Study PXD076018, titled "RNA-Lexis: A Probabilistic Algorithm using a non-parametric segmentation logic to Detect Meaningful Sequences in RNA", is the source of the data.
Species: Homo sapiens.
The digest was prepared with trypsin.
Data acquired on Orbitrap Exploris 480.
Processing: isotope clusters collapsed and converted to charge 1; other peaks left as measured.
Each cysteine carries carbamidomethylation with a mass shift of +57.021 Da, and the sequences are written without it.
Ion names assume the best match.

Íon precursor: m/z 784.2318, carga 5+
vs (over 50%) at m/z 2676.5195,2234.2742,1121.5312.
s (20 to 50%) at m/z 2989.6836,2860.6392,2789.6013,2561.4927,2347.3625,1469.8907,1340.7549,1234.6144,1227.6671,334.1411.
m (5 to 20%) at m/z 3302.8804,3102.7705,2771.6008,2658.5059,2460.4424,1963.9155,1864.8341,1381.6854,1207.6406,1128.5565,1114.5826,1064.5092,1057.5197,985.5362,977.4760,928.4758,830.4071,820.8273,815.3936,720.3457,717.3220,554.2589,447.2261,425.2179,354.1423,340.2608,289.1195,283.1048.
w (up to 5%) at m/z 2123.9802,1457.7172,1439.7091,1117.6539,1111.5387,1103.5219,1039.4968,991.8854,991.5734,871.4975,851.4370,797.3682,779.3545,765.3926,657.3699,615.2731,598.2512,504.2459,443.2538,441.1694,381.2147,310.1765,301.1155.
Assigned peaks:
  310.1765 y2
  1469.8907 y12
  2234.2742 y19
  2347.3625 y20
  2460.4424 y21
  820.8273 y21^3+
  2561.4927 y22
  2676.5195 y23
  2789.6013 y24
  2860.6392 y25
  2989.6836 y26
  3102.7705 y27
  3302.8804 y29
  301.1155 b3
  615.2731 b7
  815.3936 b9
  928.4758 b10
  1057.5197 b11
  1128.5565 b12
  1457.7172 b15
  2658.5059 y23-18
  2771.6008 y24-18
  283.1048 b3-18
  354.1423 b4-18
  598.2512 b7-17
  1111.5387 b12-17
  1439.7091 b15-18
  443.2538 int SLLE
Candidate: EGNASGVSLLEALDTILPPTRPTDKPLRLPLQDVYK, 90%
Monoisotopic mass: 3916.1310 Da; Precursor mass error: -2.1 ppm; Explained intensity: 54%; Bond coverage: 13 of 35; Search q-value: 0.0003; Source protein: Elongation factor 1-alpha 2 (EEF1A2, Q05639); Position in protein: 220-255; Observed mass: 3916.123 Da